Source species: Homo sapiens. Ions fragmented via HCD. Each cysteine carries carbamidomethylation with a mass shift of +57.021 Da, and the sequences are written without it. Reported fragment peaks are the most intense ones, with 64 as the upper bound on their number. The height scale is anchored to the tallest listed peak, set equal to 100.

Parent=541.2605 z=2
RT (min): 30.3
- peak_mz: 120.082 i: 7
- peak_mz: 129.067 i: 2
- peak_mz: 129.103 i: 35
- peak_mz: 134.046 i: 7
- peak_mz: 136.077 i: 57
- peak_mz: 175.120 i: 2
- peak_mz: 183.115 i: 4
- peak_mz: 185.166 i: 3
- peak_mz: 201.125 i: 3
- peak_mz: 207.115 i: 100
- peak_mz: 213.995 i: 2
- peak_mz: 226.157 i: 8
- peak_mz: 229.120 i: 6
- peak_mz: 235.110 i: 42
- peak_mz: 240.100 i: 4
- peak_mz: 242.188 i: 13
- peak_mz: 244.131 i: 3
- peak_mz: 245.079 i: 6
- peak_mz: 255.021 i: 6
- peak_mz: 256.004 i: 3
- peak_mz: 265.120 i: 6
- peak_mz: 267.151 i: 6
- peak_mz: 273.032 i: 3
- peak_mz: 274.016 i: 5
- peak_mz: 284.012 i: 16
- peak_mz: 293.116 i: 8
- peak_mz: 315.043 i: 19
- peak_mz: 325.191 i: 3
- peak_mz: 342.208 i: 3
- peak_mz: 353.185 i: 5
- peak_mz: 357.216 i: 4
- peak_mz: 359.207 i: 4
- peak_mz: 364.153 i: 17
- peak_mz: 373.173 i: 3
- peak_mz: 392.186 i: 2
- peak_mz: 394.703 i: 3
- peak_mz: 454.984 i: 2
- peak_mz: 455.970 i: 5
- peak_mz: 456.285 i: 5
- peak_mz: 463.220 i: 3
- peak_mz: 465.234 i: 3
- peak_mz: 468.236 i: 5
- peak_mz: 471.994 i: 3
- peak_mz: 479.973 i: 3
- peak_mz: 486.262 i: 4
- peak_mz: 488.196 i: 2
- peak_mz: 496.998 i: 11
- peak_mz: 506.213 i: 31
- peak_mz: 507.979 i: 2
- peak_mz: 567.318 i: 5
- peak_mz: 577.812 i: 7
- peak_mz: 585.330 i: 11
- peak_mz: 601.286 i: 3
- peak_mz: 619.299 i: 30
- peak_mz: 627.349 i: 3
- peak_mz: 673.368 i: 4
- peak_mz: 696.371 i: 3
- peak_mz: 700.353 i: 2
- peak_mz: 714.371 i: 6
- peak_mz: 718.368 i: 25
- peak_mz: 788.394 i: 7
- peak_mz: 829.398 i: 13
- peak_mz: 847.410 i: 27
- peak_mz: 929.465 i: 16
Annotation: 134.046 [y1 +D] | 506.213 [y4 +KDE] | 619.299 [y5 +L] | 718.368 [y6 +V] | 847.410 [y7 +E] | 235.110 [b2 +AY] | 364.153 [b3 +E] | 463.220 [b4 +V] | 245.079 [y2-18] | 601.286 [y5-18] | 700.353 [y6-18] | 829.398 [y7-18] | 207.115 [a2] | 201.125 [internal EV-28] | 229.120 [internal EV] | 242.188 [internal LK] | 244.131 [internal KD] | 265.120 [internal YE-28] | 293.116 [internal YE] | 342.208 [internal EVL] | 357.216 [internal LKD] | 373.173 [internal KDE] | 392.186 [internal YEV] | 456.285 [internal VLKD] | 486.262 [internal LKDE] | 136.077 [imm(Y)]
Call: AYEVLKDED
Reliability: firm
Runners-up: none in contention
Modified residues: none
Intensity explained: 64%
Protein: DnaJ homolog subfamily C member 10 (DNAJC10, Q8IXB1)
Organism: Homo sapiens